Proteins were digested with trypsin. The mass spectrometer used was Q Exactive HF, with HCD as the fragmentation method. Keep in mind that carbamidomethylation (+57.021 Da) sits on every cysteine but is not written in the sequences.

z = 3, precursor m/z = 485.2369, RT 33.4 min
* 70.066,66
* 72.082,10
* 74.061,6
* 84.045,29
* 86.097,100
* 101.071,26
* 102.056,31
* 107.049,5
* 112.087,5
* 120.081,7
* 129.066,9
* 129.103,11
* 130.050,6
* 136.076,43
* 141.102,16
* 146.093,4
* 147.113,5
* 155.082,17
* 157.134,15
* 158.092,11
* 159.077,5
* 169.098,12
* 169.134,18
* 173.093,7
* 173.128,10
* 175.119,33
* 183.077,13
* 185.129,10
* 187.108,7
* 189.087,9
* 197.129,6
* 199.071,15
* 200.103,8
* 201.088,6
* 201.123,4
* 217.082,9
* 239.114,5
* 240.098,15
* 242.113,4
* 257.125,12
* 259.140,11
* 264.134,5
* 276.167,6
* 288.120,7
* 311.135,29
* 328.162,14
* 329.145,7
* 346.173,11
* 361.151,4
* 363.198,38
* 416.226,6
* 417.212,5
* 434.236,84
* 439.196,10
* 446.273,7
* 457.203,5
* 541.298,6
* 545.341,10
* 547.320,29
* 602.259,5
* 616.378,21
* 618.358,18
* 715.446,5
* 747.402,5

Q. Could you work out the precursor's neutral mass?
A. The neutral mass is 1452.689 Da, from (m/z − 1.00728) × 3.

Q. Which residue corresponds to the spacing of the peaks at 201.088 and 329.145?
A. The two peaks differ by 128.057; this matches glutamine (Q), residue mass 128.059.

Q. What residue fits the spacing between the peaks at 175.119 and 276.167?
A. The peaks are 101.048 apart, matching threonine (T) with residue mass 101.048.

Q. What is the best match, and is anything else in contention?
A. EAQQYSEALASTR
P(correct): 0.99

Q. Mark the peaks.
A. [(74.061, "Imm-T"), (84.045, "Imm-E-H2O"), (86.097, "Imm-L/I"), (101.071, "Imm-Q"), (102.056, "a1"), (112.087, "Imm-R-NH3"), (136.076, "Imm-Y"), (157.134, "internal AL-CO"), (158.092, "y1-NH3"), (173.093, "a2"), (175.119, "y1"), (183.077, "b2-H2O"), (185.129, "internal AL"), (189.087, "internal ST"), (199.071, "internal SE-H2O"), (200.103, "internal AQ"), (201.088, "b2"), (217.082, "internal SE"), (257.125, "internal QQ"), (259.140, "y2-NH3"), (276.167, "y2"), (288.120, "internal SEA"), (311.135, "b3-H2O"), (328.162, "internal AQQ"), (329.145, "b3"), (346.173, "y3-NH3"), (363.198, "y3"), (416.226, "y4-H2O"), (417.212, "y4-NH3"), (434.236, "y4"), (439.196, "b4-H2O"), (457.203, "b4"), (547.320, "y5"), (602.259, "b5-H2O"), (618.358, "y6"), (747.402, "y7")]
Probably mixed in: TGPVAVASLR, 2+, precursor 485.79. Ions: b2 159.077, y4 446.273, y5 545.341, y6 616.378, y7 715.446